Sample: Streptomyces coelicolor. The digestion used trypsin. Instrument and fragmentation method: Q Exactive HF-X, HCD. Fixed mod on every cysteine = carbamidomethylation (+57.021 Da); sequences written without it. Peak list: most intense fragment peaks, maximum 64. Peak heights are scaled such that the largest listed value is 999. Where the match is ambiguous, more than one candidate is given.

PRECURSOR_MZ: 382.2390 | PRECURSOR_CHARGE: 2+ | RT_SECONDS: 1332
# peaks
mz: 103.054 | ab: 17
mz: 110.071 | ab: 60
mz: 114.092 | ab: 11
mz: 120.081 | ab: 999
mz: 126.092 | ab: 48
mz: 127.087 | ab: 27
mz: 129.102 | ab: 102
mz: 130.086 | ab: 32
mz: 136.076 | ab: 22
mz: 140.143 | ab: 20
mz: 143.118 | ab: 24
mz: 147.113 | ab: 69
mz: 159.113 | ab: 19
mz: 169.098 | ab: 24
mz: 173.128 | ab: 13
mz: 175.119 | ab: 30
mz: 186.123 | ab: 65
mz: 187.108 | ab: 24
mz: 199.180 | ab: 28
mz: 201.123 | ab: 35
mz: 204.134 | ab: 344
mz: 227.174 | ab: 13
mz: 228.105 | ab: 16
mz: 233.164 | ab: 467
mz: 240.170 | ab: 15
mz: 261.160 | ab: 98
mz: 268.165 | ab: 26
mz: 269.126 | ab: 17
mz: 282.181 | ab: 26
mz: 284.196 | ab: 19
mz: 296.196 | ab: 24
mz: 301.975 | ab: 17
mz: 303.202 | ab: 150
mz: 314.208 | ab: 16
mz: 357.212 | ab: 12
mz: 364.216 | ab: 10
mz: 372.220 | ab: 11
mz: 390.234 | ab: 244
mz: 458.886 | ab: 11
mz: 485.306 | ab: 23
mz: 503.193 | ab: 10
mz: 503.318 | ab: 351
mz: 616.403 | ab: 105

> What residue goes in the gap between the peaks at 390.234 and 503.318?
The gap equals 113.084 and corresponds to leucine or isoleucine (L/I), which has a residue mass of 113.084.

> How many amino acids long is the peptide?
7 residues in total.

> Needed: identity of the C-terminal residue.
The residue is lysine (K).

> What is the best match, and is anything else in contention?
1) FLISVGK (prob. 99%)

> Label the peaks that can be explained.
{"120.08": "immonium F", "129.10": "y1-H2O", "130.09": "y1-NH3", "147.11": "y1", "173.13": "internal IS-CO", "186.12": "y2-H2O", "187.11": "y2-NH3", "199.18": "internal LI-CO", "201.12": "internal IS", "204.13": "y2", "227.17": "internal LI", "233.16": "a2", "261.16": "b2", "296.20": "internal LIS-H2O", "303.20": "y3", "314.21": "internal LIS", "357.21": "internal ISVG", "372.22": "y4-H2O", "390.23": "y4", "485.31": "y5-H2O", "503.32": "y5", "616.40": "y6"}

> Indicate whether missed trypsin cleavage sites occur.
No missed sites.

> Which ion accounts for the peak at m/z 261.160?
For m/z 261.160, the assignment is b2: the first 2 residues (FL), charge 1+.

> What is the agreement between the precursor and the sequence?
Theory gives m/z 382.2393; the error is then -0.7 ppm.